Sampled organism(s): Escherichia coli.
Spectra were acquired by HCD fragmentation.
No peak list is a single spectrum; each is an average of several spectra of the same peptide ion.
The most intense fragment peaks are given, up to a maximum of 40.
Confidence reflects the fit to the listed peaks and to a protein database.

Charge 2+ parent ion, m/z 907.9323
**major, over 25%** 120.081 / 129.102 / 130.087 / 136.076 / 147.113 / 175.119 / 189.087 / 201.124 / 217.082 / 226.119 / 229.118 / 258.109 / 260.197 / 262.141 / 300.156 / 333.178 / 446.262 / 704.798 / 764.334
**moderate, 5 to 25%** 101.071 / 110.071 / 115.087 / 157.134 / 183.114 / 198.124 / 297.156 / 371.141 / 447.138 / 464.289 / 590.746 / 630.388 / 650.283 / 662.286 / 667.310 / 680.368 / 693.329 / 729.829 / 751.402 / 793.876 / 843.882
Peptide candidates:
1. LDAALQDEVAASEGFLK + a potassium ion in place of a proton (+37.956 Da) (site open)	0.90
Source protein: Lysine/arginine/ornithine-binding periplasmic protein (argT, P09551); Position in protein: 177-193
Assigned peaks: 147.113 = y1 | 260.197 = y2 | 464.289 = y4 | 680.368 = y6 | 751.402 = y7 | 793.876 = y15^2 | 229.118 = b2 | 300.156 = b3 | 129.102 = y1-18 | 130.087 = y1-17 | 201.124 = a2 | 189.087 = int(SE-28) | 217.082 = int(SE) | 258.109 = int(DAA) | 101.071 = imm(Q) | 120.081 = imm(F)